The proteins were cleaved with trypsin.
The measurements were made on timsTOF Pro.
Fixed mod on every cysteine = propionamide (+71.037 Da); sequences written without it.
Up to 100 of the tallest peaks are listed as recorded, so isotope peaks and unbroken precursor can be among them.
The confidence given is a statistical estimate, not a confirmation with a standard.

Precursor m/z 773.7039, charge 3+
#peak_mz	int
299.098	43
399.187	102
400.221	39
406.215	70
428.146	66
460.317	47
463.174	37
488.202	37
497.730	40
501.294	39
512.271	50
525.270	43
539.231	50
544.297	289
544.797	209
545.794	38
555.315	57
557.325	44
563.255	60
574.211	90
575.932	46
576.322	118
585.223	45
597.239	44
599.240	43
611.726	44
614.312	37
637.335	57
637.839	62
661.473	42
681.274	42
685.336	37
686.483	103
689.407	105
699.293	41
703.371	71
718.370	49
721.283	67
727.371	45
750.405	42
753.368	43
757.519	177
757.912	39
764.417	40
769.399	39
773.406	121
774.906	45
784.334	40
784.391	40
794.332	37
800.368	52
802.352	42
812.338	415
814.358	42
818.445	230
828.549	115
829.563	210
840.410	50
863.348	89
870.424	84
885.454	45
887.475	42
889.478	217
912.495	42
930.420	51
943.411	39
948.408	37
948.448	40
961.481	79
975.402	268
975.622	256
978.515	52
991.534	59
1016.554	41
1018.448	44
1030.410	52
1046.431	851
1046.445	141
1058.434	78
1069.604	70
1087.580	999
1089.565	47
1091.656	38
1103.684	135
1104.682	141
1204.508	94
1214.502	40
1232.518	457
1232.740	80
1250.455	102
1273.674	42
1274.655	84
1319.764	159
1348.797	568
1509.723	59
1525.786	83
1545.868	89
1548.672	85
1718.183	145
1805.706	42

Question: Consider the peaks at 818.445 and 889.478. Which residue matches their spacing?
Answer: The spacing of 71.033 matches alanine (A), whose residue mass is 71.037.

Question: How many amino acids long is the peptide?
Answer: The peptide has 21 residues.

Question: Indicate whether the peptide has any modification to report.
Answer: No modification to report.

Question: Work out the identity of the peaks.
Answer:
  406.215 y4+
  576.322 y6+ +AV
  689.407 y7+ +I
  818.445 y8+ +E
  889.478 y9+ +A
  1087.580 y11+ +PT
  544.297 y11++
  1273.674 y12+ +W
  637.335 y12++
  597.239 b5+
  812.338 b7+ +TN
  975.402 b8+ +Y
  488.202 b8++
  1046.431 b9+ +A
  1232.518 b10+ +W
  794.332 b7-H2O+
  1214.502 b10-H2O+
  948.448 b17-H2O++
  1018.448 a9+
  399.187 int. PTAE
  512.271 int. PTAEI
  544.797 y11++ M+1
  637.839 y12++ M+1

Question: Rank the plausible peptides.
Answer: HLCGDTNYAWPTAEIAVMGAK
Confidence: high

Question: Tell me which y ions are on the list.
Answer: y4, y6, y7, y8, y9, y11 and y12.